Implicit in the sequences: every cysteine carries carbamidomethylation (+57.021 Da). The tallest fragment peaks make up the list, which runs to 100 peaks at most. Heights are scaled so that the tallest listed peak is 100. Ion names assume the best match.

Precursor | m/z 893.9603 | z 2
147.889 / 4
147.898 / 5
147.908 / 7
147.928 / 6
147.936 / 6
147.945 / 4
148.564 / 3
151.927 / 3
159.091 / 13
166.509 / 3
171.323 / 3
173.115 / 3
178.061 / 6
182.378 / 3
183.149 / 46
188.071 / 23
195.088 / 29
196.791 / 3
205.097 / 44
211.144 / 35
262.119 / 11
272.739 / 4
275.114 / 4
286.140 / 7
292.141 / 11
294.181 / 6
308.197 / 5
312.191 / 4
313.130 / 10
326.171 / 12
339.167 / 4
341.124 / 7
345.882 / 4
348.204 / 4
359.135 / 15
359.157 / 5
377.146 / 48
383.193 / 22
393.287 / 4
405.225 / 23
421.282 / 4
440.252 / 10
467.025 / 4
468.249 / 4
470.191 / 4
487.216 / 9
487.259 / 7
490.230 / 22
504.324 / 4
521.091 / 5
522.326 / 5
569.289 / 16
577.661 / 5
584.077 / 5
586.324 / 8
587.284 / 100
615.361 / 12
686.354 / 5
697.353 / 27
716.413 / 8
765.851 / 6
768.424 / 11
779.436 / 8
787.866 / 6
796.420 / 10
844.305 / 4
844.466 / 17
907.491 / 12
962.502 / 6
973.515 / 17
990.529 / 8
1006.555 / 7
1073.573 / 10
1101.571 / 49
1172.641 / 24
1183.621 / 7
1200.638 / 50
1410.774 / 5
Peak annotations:
mz,ion
205.097,y1
262.119,y2
377.146,y3
490.230,y4
587.284,y5
686.354,y6
195.088,b2
292.141,b3
405.225,b4
615.361,b6
716.413,b7
844.466,b8
973.515,b9
487.259,b9++
1101.571,b10
1200.638,b11
1410.774,b13
359.135,y3-H2O
1183.621,b11-NH3
1073.573,a10
1172.641,a11
183.149,internal PL-CO
211.144,internal PL
286.140,internal LN(+0.98)G
294.181,internal PIT-H2O
308.197,internal PLP
312.191,internal PIT
326.171,internal PLN(+0.98)
348.204,internal HPL
359.157,internal TQE
383.193,internal PLN(+0.98)G
421.282,internal PLPI
440.252,internal PITQ
487.216,internal TQEQ
522.326,internal PLPIT
697.353,internal PITQEQ
159.091,W immonium
Putative peptide: GHPLPITQEQVPLN(+0.98)GW
Conf.: very strong, 99%
Other candidates: none
Elemental formula: C82H123N21O24 | Monoisotopic mass: 1785.9050 Da | Bonds covered: 13 of 15 | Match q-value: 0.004 | Protein match: Propionyl-CoA carboxylase alpha chain, mitochondrial (pcca-1, Q19842) | Protein positions: 365-380 | Measured neutral mass: 1785.906 Da

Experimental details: The sample analysed here came from Caenorhabditis elegans. Recorded for this sample: strain: syp-4::ha(ie29); gfp::cosa-1(meIs8); genotype: HA-tagged SYP-4, GFP-tagged COSA-1; material: meiotic nuclei from germline; time: young adult (48 hours after L1); medium: peptone-enriched nematode growth medium with E. coli OP50; treatment: bait: anti-HA antibody (SYP-4::HA); extract: anti-HA immunoprecipitation, in-gel digestion. Proteolytic enzyme: chymotrypsin.